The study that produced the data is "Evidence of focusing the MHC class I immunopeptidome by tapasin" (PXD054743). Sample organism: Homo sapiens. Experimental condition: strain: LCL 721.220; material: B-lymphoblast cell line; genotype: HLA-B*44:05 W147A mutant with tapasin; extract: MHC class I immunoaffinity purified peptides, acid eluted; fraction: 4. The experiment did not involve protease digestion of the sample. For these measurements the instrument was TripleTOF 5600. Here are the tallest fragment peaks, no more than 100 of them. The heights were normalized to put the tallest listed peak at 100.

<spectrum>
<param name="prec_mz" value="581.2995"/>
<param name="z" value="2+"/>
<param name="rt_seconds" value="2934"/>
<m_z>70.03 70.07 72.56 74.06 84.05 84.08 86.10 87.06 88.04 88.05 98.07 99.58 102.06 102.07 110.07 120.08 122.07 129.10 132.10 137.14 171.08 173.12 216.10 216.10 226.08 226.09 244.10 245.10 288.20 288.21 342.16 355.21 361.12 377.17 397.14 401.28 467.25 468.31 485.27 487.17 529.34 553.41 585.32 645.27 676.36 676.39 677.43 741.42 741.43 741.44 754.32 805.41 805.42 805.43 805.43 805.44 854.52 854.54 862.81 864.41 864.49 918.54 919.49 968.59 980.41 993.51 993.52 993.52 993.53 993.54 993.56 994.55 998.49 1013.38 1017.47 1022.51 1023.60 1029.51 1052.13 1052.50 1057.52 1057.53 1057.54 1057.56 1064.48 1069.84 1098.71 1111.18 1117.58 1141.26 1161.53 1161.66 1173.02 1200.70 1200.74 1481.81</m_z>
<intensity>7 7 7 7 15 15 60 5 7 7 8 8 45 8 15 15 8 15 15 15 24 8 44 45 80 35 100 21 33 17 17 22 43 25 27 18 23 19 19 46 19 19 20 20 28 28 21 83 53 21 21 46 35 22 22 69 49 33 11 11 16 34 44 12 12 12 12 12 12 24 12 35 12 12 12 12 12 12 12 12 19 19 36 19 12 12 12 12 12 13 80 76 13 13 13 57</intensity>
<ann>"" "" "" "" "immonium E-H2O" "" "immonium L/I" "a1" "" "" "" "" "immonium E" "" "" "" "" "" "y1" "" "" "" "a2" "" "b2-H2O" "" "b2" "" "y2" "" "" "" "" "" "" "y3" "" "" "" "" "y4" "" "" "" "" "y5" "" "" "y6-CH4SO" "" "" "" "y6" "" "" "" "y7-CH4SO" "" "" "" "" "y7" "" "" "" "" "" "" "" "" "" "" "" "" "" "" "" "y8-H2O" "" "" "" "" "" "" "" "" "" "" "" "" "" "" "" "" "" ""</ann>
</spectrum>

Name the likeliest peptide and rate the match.
#1 NEIEM(ox)QLRL (0.99)

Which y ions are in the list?
y1, y2, y3, y4, y5, y6 and y7.